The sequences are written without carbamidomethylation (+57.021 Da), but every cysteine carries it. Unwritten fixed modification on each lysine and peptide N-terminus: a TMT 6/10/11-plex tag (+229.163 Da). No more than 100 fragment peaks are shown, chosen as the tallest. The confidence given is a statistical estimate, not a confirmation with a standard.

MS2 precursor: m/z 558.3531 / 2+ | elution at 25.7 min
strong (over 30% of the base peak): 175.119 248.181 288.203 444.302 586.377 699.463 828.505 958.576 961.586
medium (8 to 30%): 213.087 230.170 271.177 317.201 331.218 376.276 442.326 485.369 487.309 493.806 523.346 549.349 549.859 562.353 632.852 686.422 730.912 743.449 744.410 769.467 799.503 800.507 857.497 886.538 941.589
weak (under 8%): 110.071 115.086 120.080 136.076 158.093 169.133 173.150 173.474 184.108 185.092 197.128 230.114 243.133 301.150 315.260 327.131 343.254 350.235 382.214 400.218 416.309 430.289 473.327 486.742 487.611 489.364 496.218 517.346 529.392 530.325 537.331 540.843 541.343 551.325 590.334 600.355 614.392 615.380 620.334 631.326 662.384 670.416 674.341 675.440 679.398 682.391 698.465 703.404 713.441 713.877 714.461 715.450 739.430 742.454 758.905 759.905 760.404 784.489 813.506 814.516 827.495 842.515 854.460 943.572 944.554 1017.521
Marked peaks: y1 +R (175.119) | y2 +L (288.203) | y4 +LE (530.325) | y6 +GV (686.422) | y7 +L (799.503) | b1 +S (317.201) | b2 +L (430.289) | b3 +G (487.309) | b4 +V (586.377) | b5 +L (699.463) | b6 +E (828.505) | b7 +L (941.589) | y1-NH3 (158.093) | y2-NH3 (271.177) | y3-NH3 (400.218) | a6 (800.507) | prec-H2O^2 (549.349) | cleaved tag (230.170)
Top hit: SLGVLELR (very strong)
PTMs: only the fixed ones; Precursor mass error: +0.3 ppm; Intensity explained: 39%; Bond coverage: 7 of 7; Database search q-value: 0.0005; From protein: isoleucine--tRNA ligase (CHLRE_16g689871v5, A0A2K3CW82); Neutral mass: 1114.692 Da; Residues whose order the peaks leave open: none

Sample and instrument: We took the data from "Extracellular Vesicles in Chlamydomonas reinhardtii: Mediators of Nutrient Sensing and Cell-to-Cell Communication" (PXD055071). Species sampled: Chlamydomonas reinhardtii. Sample conditions: material: extracellular vesicles from culture medium. The digestion used trypsin. How were the spectra acquired? On Orbitrap Fusion, using HCD.